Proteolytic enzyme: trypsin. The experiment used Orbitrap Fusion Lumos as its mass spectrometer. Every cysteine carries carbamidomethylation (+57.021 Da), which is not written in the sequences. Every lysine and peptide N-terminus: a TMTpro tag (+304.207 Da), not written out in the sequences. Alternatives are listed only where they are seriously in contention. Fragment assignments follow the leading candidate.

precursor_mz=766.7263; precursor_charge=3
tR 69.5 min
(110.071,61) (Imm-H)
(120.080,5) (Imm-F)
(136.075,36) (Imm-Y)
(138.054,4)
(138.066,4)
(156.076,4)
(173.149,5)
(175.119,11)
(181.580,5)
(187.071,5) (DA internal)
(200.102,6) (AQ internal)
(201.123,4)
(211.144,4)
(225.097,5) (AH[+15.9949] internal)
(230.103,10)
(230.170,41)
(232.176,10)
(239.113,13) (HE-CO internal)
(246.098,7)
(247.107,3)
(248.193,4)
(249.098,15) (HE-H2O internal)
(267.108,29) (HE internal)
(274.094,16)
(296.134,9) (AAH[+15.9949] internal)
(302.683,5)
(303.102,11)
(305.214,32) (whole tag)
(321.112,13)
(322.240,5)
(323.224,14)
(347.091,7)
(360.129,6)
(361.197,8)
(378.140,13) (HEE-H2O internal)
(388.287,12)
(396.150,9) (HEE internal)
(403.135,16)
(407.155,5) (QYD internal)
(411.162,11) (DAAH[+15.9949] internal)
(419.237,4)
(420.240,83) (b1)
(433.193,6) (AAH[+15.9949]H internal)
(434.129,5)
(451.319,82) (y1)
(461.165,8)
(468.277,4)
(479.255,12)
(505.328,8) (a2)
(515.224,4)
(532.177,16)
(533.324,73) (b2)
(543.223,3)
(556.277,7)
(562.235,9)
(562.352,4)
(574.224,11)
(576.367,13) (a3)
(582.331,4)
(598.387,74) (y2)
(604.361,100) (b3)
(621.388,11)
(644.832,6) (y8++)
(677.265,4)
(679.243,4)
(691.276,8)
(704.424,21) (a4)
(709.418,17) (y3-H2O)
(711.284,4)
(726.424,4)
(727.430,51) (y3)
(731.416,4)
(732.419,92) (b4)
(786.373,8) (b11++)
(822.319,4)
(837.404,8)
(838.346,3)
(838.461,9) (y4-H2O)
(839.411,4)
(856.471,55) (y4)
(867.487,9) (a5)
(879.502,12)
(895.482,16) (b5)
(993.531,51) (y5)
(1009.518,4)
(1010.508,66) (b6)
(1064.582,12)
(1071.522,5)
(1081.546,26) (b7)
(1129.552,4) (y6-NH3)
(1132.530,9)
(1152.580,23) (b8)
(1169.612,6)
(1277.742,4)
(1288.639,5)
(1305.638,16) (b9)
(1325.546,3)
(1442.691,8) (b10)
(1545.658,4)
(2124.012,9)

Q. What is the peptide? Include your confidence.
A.
- DLAQYDAAH[+15.9949]HEEFK (confidence 0.90)